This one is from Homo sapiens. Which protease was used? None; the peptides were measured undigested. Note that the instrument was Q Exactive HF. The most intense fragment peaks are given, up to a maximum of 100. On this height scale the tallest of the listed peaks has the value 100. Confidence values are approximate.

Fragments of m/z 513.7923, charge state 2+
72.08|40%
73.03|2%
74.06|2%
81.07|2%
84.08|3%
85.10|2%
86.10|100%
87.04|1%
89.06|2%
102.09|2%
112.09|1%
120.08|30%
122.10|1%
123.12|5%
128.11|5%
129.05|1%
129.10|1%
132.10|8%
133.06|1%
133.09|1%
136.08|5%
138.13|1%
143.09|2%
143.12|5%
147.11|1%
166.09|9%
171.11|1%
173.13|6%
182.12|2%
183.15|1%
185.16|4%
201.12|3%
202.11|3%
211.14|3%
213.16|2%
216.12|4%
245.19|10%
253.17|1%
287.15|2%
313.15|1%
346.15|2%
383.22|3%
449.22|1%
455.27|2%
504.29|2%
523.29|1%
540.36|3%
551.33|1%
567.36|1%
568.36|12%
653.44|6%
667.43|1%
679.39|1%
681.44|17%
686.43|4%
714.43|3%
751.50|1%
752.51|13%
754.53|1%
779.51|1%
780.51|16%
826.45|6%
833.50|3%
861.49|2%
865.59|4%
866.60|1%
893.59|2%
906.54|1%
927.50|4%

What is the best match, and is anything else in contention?
VTFRPLFF [secure, 98%]

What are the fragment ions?
imm(V) at 72.08, imm(T) at 74.06, imm(L/I) at 86.10, imm(R-NH3) at 112.09, imm(F) at 120.08, y1 at 166.09, a2 at 173.13, internal PL-CO at 183.15, b2 at 201.12, internal PL at 211.14, y2 at 313.15, b4 at 504.29, y4 at 523.29, y5 at 679.39, a6 at 686.43, b6 at 714.43, y6 at 826.45, a7 at 833.50, b7 at 861.49, y7 at 927.50

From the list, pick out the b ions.
b2, b4, b6 and b7.

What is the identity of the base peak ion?
The ion observed at m/z 86.10 is imm(L/I). It represents the immonium ion of leucine or isoleucine.

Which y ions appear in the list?
y1, y2, y4, y5, y6 and y7.